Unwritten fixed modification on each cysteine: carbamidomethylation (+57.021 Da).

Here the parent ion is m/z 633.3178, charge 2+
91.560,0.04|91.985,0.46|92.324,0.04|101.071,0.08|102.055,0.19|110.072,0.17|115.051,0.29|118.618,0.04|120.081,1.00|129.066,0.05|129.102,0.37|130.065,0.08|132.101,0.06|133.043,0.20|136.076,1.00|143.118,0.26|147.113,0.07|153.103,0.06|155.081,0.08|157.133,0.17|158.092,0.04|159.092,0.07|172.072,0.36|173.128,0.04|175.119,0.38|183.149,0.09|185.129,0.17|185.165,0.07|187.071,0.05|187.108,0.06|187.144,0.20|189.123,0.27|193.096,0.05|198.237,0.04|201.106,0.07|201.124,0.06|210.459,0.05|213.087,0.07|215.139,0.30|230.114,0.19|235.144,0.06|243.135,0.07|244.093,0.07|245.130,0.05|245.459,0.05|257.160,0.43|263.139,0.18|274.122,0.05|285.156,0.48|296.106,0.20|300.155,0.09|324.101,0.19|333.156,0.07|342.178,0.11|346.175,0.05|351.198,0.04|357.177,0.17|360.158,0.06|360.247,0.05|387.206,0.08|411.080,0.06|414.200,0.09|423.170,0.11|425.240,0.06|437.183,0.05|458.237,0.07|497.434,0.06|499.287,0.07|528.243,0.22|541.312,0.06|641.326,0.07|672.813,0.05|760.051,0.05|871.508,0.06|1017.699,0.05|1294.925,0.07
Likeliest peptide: [Carbamyl]-AGLGGEIICYVA
P(correct): 0.90
Modifications: carbamylation on the N-terminus | Formula: C55H88N14O18S | Calculated mass: 1264.6122 Da | Backbone bonds with an ion: 7 of 11 | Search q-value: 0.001 | Protein: Small ribosomal subunit protein uS8 (rpsH, A0A191W6K9) | Protein's organism: Vibrio anguillarum | Precursor neutral mass: 1264.621 Da | Residues the ladder does not order: G5-E6, I8-Y10, V11-A12
Assigned peaks:
102.055 → Imm-E
115.051 → b1+
133.043 → Imm-C(cam)
136.076 → Imm-Y
172.072 → b2+
189.123 → y2+
244.093 → internal GGE
257.160 → a3+
285.156 → b3+
300.155 → internal GEI
342.178 → b4+
357.177 → internal LGGE
387.206 → internal IIC
423.170 → internal CYV
437.183 → internal ICY
528.243 → b6+
641.326 → b7+

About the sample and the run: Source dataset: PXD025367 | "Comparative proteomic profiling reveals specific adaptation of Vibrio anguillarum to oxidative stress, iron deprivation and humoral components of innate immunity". Derived from Vibrio anguillarum. Digest: trypsin. Fragmentation: HCD; instrument: Q Exactive.